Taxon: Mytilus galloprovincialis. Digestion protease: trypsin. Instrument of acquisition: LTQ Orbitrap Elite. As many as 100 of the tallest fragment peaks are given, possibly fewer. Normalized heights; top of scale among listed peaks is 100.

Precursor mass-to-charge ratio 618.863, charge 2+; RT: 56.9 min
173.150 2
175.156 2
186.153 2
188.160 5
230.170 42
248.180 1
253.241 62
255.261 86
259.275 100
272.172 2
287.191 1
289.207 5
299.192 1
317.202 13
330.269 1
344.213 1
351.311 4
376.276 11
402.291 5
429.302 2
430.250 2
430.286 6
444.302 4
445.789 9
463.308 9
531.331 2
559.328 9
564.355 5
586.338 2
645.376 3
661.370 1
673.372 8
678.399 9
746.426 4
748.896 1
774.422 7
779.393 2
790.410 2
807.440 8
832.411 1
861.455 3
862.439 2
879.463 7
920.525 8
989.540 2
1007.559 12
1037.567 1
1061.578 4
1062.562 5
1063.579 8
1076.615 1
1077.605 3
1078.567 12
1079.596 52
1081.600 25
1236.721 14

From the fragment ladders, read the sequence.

For precursor m/z 618.863 and charge 2+: neutral mass 1235.711 Da.

Series: y; read from: C-terminus; start: water plus a proton (19.018):
y1 376.276: +357.258 = K(+229.16)
y2 463.308: +87.032 = S
y3 564.355: +101.047 = T
y4 678.399: +114.044 = N
y5 807.440: +129.041 = E
y6 920.525: +113.085 = L/I
Remainder from the last y ion to MH+: 316.19 = S with the terminal +229.16

b series read N-terminus first; origin at a proton (1.007):
b1 317.202: +316.195 = S with the terminal +229.16
b2 430.286: +113.084 = L/I
b3 559.328: +129.042 = E
b4 673.372: +114.044 = N
b5 774.422: +101.050 = T
b6 861.455: +87.033 = S
Last b ion to whole peptide (MH+, less water): 357.25 = K(+229.16)

The peptide that matches is [+229.1629]-SLENTSK[+229.1629], with a calculated mass of 1235.713 Da. Telling L from I takes more than these masses.

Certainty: secure, 99%
Peak identities: intact tag 230.170, prec 1236.721, b1 317.202, y1 376.276, y4 678.399, b3 559.328, y2 463.308, b4 673.372, y6 920.525, y5 807.440, b5 774.422, b2 430.286, a1 289.207, a2 402.291, y3 564.355, a5 746.426, b6 861.455, a4 645.376, a3 531.331, y5-NH3 790.410, y4-NH3 661.370